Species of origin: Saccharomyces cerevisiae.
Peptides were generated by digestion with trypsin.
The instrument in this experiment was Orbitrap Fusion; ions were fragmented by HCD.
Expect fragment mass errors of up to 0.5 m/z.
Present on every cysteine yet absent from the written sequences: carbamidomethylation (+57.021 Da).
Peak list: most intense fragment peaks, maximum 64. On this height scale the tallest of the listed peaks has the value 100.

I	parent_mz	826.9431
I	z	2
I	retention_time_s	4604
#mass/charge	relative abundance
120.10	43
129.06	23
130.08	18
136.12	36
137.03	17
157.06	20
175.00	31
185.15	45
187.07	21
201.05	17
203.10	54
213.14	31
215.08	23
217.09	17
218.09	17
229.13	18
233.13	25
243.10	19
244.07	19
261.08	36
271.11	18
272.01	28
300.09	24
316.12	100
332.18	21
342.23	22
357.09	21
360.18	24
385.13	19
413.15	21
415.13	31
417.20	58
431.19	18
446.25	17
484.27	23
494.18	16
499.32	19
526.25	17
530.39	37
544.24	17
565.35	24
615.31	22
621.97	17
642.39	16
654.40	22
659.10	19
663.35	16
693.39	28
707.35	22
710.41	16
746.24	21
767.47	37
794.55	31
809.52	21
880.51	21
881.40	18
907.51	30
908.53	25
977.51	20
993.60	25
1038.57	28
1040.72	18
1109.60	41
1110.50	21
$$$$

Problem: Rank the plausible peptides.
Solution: MALVEAMLTYLGVNK (confident, 99%)

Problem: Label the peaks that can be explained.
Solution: 129.06 y1-H2O, 136.12 immonium Y, 175.00 a2, 185.15 b2-H2O, 203.10 b2, 243.10 y2-H2O, 261.08 y2, 316.12 b3, 342.23 y3-H2O, 360.18 y3, 415.13 b4, 417.20 y4, 526.25 b5-H2O, 530.39 y5, 544.24 b5, 615.31 b6, 693.39 y6, 746.24 b7, 794.55 y7, 907.51 y8, 1038.57 y9, 1109.60 y10, 1110.50 y10+i

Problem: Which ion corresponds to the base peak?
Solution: The ion b3 gives the peak at m/z 316.12; it corresponds to the first 3 residues (MAL), charge 1+.

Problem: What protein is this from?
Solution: Lysophospholipase NTE1 (NTE1, Q04958), residues 695 to 709.

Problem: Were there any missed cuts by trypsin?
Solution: Missed sites: 0.